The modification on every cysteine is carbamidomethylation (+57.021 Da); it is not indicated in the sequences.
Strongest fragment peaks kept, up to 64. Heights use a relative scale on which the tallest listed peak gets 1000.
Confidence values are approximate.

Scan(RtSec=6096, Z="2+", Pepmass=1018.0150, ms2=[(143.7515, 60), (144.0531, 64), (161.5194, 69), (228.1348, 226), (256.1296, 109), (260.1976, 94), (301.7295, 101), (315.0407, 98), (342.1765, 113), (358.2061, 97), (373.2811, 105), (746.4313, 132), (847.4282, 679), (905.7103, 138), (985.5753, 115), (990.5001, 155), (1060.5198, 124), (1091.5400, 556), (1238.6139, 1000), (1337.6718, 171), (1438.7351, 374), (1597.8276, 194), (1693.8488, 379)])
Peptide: LNNPGTTVFTEDCNVLLK
Est. probability: 99%
Chemical formula: C88H143N23O30S; Explained intensity: 79%; Cleavages seen: 10 of 17; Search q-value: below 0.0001; Protein's organism: Mus musculus
Assigned peaks: 260.20 (y2), 373.28 (y3), 746.43 (y6), 990.50 (y8), 1091.54 (y9), 1238.61 (y10), 1337.67 (y11), 1438.74 (y12), 1693.85 (y15), 847.43 (y15++), 228.13 (b2), 342.18 (b3), 256.13 (internal PGT)

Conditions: The sample comes from Mus musculus. Sample conditions: strain: LLCsr; tumor type: lung cancer; extract: membrane-enriched fraction. Digestion protease: trypsin. Instrument used: Q Exactive. Fragmentation used: HCD.